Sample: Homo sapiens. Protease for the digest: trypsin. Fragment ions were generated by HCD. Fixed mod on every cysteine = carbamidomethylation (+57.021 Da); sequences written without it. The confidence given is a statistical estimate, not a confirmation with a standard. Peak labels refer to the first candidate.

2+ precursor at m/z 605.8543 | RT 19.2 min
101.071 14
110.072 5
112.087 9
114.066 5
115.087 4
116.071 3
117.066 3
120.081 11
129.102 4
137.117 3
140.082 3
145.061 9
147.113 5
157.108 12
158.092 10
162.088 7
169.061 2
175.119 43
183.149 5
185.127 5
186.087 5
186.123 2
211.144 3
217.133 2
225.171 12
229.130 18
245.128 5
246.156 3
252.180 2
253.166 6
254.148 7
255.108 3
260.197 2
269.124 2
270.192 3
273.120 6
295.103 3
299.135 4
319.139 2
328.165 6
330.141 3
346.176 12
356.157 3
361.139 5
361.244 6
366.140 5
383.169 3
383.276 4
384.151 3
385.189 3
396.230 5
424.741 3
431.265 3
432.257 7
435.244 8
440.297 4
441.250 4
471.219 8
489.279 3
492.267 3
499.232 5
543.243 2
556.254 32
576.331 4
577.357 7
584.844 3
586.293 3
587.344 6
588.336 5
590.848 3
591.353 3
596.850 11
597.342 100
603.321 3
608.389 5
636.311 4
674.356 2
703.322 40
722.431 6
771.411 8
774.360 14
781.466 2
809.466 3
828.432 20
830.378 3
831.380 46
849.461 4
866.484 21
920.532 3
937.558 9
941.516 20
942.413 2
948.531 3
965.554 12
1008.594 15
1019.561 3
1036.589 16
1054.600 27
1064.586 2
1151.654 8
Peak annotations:
175.119,y1 +R
246.156,y2 +A
489.279,y5 +SGV
603.321,y6 +N
674.356,y7 +A
771.411,y8 +P
828.432,y9 +G
941.516,y10 +L
1054.600,y11 +L
270.192,b2 +RL
383.276,b3 +L
440.297,b4 +G
608.389,b6 +PA
722.431,b7 +N
809.466,b8 +S
866.484,b9 +G
965.554,b10 +V
1036.589,b11 +A
157.108,y1-H2O
158.092,y1-NH3
229.130,y2-NH3
586.293,y6-NH3
252.180,b2-H2O
253.166,b2-NH3
396.230,b8-H2O²⁺
849.461,b9-NH3
424.741,b9-H2O²⁺
948.531,b10-NH3
1019.561,b11-NH3
781.466,a8
937.558,a10
1008.594,a11
596.850,p-H2O²⁺
597.342,p-NH3²⁺
117.066,internal SG-CO
145.061,internal SG
186.087,internal AN
255.108,internal ANS-H2O
273.120,internal ANS
330.141,internal ANSG
112.087,imm R-NH3
Best candidate: RLLGPANSGVAR (prob. 99%)
Modified residues: none
Chemical formula: C51H91N19O15
Precursor mass error: -0.1 ppm
Protein: Nucleoside diphosphate kinase homolog 7 (NME7, Q9Y5B8)
Position in protein: 174-185
Neutral mass: 1209.694 Da
Order not fixed by the main ion series: none